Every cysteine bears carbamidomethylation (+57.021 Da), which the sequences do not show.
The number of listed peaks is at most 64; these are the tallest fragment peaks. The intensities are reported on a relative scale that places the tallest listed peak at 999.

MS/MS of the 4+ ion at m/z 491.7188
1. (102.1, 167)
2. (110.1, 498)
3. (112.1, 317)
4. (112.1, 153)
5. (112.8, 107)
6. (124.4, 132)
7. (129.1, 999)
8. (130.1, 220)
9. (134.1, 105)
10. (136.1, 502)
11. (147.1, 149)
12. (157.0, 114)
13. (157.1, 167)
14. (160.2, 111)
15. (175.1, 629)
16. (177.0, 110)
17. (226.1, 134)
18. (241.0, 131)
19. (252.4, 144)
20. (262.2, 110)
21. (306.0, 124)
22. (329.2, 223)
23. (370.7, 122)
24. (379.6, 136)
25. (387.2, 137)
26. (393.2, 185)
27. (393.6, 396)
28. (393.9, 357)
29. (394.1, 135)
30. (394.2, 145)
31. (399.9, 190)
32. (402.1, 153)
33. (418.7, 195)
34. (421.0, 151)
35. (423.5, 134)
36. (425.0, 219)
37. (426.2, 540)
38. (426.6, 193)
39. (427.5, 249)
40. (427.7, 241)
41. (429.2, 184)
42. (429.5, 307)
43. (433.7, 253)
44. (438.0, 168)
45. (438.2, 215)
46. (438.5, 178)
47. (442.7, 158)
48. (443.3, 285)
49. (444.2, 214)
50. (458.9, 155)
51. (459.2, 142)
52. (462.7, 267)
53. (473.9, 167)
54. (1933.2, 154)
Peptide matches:
1. RS[Phospho]M[Oxidation]PEAIPES[Phospho]KMQKR: 40%
2. RS[Phospho]MPEAIPES[Phospho]KM[Oxidation]QKR: 20%
3. KEEKEEAEADDGGQGEDK: 15%
Fragment annotation, taking the likeliest candidate: 129.1 a1+; 157.1 y1-H2O+; 175.1 y1+; 226.1 b2-H3PO4+; 306.0 b2-H2O+; 393.9 y9-H2O+++ or y9-NH3+++; 399.9 y9+++; 423.5 y10+++; 429.5 y6++; 443.3 a3+

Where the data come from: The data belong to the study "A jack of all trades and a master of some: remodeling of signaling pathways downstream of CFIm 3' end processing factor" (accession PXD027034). Species sampled: Homo sapiens. Recorded for this sample: material: cultured cells (cell line). Instrument: Q Exactive HF. MS2 resolution: low (0.5 m/z tolerance).